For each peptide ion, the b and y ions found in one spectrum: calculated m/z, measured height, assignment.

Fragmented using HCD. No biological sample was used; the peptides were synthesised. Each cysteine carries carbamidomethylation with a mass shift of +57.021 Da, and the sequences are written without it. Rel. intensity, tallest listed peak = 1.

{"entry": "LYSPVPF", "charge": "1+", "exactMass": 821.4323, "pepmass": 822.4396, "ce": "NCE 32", "msms": [[263.14,1.00,"y2"],[277.15,0.10,"b2"],[362.21,0.02,"y3"],[364.19,0.10,"b3"],[459.26,0.03,"y4"],[461.24,0.04,"b4"],[546.29,0.02,"y5"],[560.31,0.07,"b5"]]}

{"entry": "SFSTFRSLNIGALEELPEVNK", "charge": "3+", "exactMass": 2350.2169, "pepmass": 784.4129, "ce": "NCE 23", "msms": [[147.11,0.04,"y1"],[235.11,0.10,"b2"],[261.16,0.19,"y2"],[293.66,0.03,"y5++"],[322.14,0.02,"b3"],[350.21,0.02,"y6++"],[360.22,0.08,"y3"],[479.25,0.02,"y8++"],[489.27,0.03,"y4"],[520.76,0.05,"b9++"],[535.79,0.11,"y9++"],[571.31,0.04,"y10++"],[577.30,0.09,"b10++"],[586.32,1.00,"y5"],[599.82,0.02,"y11++"],[605.81,0.18,"b11++"],[641.33,0.45,"b12++"],[697.88,0.18,"b13++"],[699.40,0.34,"y6"],[713.38,0.02,"y13++"],[726.36,0.04,"b6"],[762.40,0.21,"b14++"],[813.39,0.04,"b7"],[826.92,0.24,"b15++"],[828.45,0.55,"y7"],[883.46,0.09,"b16++"],[891.49,0.02,"y16++"],[926.47,0.09,"b8"],[957.49,0.68,"y8"],[965.03,0.03,"y17++"],[1015.55,0.05,"y18++"],[1040.52,0.22,"b9"],[1046.04,0.03,"b19++"],[1059.07,0.20,"y19++"],[1070.57,0.23,"y9"],[1141.61,0.07,"y10"],[1153.60,0.19,"b10"],[1198.63,0.20,"y11"],[1210.62,0.08,"b11"],[1281.66,0.37,"b12"],[1311.72,0.02,"y12"],[1394.74,0.07,"b13"],[1425.76,0.01,"y13"],[1652.83,0.02,"b15"],[1765.91,0.02,"b16"]]}

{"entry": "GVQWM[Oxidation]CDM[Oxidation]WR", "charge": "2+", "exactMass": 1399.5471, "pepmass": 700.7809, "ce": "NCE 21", "msms": [[157.10,0.14,"b2"],[285.16,0.42,"b3"],[361.20,0.09,"y2"],[465.67,0.03,"y6++"],[471.24,0.14,"b4"],[508.23,0.06,"y3"],[558.71,0.20,"y7++"],[618.27,0.15,"b5"],[622.74,1.00,"y8++"],[778.30,0.05,"b6"],[783.29,0.33,"y5"],[893.33,0.03,"b7"],[930.33,0.39,"y6"],[1040.36,0.05,"b8"],[1116.41,0.61,"y7"],[1226.44,0.06,"b9"],[1244.46,0.06,"y8"]]}